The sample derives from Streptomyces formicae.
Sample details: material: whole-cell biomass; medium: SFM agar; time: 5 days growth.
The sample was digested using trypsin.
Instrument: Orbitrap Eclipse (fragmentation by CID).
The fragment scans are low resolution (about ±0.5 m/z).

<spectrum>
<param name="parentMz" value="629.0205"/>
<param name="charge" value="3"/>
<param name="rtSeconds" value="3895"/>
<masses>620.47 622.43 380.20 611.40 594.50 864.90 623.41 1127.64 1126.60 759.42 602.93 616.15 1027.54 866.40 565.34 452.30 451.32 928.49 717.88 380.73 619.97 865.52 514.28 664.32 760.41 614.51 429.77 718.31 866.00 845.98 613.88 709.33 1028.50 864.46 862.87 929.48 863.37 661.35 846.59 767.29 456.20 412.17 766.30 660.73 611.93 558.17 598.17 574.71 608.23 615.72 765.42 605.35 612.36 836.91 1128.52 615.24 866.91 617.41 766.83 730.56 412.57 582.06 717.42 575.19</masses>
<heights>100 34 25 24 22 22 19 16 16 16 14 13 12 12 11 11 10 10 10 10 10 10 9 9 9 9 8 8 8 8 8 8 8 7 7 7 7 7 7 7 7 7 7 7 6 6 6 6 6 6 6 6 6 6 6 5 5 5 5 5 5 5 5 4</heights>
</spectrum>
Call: [TMTpro]-FPDTYVVHGNK[TMTpro]
Match confidence: 0.99
Modifications: a TMTpro tag on the N-terminus and a TMTpro tag on K11; Monoisotopic mass: 1884.0391 Da; Precursor mass error: +0.3 ppm; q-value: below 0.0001; Source protein: DNA (cytosine-5-)-methyltransferase (KY5_2570, A0A291Q7R6); Protein positions: 450-460; Protein's organism: Streptomyces formicae; Observed mass: 1884.040 Da; Residues whose order the peaks leave open: P2-D3
Identified fragments: y4^2 = 380.20 | y5^2 = 429.77 | y1 = 451.32 | b1 = 452.30 | b6^2 = 514.28 | y2 = 565.34 | y3-NH3 = 605.35 | y8^2 = 611.40 | y3 = 622.43 | b3 = 664.32 | y10^2 = 717.42 | b10^2 = 718.31 | y4 = 759.42 | y4 13C = 760.41 | b4 = 765.42 | b5 = 928.49 | b5 13C = 929.48 | b6 = 1027.54 | b6 13C = 1028.50 | b7 = 1126.60